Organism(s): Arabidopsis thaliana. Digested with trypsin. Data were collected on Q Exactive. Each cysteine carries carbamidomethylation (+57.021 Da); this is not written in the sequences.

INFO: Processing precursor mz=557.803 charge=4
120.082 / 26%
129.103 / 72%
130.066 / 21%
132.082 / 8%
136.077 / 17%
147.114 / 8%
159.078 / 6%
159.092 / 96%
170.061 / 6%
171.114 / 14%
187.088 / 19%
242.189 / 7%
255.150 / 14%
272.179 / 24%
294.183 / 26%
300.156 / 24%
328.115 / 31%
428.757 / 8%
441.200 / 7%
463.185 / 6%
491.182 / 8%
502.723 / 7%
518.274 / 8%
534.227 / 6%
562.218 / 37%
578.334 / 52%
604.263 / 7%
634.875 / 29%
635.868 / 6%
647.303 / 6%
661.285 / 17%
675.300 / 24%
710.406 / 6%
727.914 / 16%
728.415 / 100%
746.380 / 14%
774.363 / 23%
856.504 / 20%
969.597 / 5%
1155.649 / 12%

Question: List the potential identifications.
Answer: {"LPDDYAVWLGEIKPLSHFK": "99%"}

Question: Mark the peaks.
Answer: 147.11 is y1; 294.18 is y2; 518.27 is y4; 728.42 is y6; 856.50 is y7; 428.76 is y7++; 969.60 is y8; 1155.65 is y10; 578.33 is y10++; 634.88 is y11++; 727.91 is y12++; 441.20 is b4; 604.26 is b5; 675.30 is b6; 774.36 is b7; 129.10 is y1-H2O; 710.41 is y6-H2O; 647.30 is a6; 746.38 is a7; 171.11 is internal AV; 242.19 is internal IK; 300.16 is internal LGE; 328.12 is internal PDD; 491.18 is internal PDDY; 562.22 is internal PDDYA; 661.29 is internal PDDYAV; 120.08 is imm. F; 136.08 is imm. Y; 159.09 is imm. W

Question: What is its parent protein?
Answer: Xaa-Pro dipeptidase (AT9943_LOCUS17037, A0A7G2F8D6), residues 94 to 112 (other genes whose proteins hold it: 4).